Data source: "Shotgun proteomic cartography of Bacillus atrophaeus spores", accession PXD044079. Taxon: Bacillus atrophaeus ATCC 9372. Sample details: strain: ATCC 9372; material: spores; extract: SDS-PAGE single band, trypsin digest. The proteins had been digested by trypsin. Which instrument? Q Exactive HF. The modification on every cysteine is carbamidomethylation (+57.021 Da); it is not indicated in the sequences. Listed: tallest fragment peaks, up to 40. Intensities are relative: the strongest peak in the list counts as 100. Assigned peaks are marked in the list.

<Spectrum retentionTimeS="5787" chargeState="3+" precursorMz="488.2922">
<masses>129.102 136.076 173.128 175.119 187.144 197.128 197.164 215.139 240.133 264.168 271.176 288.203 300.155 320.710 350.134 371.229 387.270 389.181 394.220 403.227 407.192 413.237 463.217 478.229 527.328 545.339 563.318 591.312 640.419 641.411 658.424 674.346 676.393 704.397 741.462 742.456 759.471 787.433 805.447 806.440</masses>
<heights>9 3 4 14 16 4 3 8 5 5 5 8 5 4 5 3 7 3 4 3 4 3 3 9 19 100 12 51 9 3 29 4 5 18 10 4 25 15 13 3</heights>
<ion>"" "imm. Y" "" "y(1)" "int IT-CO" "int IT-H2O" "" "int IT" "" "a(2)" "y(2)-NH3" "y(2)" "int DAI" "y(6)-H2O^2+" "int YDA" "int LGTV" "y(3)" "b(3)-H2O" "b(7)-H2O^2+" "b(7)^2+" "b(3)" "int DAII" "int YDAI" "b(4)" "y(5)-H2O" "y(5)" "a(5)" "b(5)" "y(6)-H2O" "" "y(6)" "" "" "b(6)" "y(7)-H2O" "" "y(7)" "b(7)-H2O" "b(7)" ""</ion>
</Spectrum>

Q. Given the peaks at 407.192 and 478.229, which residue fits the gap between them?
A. They sit 71.037 apart, and that matches alanine (A) (residue mass 71.037).

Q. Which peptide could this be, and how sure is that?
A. KYDAIITLGTVIR
Match confidence: 99%
Competing matches: none found